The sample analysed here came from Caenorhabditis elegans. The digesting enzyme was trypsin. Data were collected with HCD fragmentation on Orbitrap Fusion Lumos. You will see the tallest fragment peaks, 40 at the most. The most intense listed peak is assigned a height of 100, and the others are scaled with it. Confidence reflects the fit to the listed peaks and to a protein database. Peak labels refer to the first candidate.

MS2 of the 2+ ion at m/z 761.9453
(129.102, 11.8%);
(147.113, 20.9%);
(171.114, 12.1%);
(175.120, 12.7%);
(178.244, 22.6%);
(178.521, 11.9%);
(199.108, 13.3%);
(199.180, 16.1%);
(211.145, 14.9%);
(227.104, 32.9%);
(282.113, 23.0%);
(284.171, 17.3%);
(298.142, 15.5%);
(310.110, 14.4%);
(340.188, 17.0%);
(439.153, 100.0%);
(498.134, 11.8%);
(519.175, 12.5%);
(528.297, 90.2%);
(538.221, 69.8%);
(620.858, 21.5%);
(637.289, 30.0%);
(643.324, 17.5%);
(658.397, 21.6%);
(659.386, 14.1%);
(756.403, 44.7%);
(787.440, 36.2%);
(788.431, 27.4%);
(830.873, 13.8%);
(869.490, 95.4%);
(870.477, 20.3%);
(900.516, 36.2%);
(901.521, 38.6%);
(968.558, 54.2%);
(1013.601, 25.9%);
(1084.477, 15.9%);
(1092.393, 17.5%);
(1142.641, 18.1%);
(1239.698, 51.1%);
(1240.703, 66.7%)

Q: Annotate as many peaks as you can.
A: y1 = 175.120, y6 = 658.397, y7 = 787.440, y8 = 900.516, y9 = 1013.601, y10 = 1142.641, y11 = 1239.698, b2 = 171.114, y8 isotope = 901.521, y11 isotope = 1240.703

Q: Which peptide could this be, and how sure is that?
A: GLLPEILEDILAAR (0.99)